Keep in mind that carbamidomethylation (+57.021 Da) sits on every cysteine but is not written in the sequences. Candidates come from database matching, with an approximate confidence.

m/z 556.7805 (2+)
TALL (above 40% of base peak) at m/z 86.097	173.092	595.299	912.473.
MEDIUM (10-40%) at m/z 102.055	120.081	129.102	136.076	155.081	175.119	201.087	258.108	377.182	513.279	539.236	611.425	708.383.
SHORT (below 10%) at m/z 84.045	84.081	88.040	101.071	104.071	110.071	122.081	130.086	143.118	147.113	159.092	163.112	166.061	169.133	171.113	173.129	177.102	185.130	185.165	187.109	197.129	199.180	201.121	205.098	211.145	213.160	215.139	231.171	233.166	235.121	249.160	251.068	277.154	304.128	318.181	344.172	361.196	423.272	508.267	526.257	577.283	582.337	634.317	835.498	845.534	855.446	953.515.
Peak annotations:
* 175.12 = y1
* 361.20 = y2
* 508.27 = y3
* 595.30 = y4
* 708.38 = y5
* 855.45 = y6
* 912.47 = y7
* 201.09 = b2
* 258.11 = b3
* 344.17 = y2-NH3
* 577.28 = y4-H2O
* 173.09 = a2
* 177.10 = int. GF-CO
* 205.10 = int. GF
* 318.18 = int. GFL
* 84.05 = immonium E-H2O
* 86.10 = immonium L/I
* 102.06 = immonium E
* 120.08 = immonium F
* 159.09 = immonium W
Candidates:
  AEGFLSFWR - 0.99
Molecular formula: C54H73N13O13
Bond coverage: 7 of 8
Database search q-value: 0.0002
Residues whose order the peaks leave open: A1-E2

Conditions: Sample origin: Pocillopora acuta. Sample conditions: material: whole larvae (pool of 10); time: stage 4 settler. The protease used was trypsin. Fragmentation by HCD; spectra measured on Q Exactive HF.